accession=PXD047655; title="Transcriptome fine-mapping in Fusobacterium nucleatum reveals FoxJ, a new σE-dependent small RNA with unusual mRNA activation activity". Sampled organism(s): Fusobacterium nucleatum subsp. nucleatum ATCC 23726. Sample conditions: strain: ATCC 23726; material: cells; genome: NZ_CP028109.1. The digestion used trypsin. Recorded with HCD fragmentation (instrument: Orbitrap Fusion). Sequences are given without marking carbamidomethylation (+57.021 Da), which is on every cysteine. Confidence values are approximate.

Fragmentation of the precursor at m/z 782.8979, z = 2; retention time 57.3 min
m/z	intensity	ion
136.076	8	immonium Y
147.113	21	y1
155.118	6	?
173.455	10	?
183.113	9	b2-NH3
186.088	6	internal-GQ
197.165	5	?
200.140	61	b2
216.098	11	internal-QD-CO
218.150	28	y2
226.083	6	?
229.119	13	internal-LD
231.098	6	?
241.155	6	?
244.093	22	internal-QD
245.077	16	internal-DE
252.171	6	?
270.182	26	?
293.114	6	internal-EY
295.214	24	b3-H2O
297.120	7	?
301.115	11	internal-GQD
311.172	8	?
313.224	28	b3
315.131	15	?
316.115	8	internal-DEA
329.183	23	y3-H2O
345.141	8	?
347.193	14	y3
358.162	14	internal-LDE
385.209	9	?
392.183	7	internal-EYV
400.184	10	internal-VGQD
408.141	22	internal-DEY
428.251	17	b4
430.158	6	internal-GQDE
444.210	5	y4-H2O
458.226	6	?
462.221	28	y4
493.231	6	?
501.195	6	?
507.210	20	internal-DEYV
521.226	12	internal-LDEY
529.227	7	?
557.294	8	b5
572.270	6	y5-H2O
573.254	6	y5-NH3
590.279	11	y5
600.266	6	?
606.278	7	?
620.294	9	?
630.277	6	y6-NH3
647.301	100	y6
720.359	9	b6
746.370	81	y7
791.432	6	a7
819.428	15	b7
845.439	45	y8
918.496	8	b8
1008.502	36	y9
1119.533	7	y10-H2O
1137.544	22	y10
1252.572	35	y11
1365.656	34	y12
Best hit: AKLDEYVVGQDEAK
Est. probability: 99%
Modifications: none; Elemental formula: C68H109N17O25; Calculated monoisotopic mass: 1563.7781 Da; Protein: ATP-dependent Clp protease ATP-binding subunit ClpX (clpX, Q8RHJ9); Organism: Fusobacterium nucleatum; Observed mass: 1563.781 Da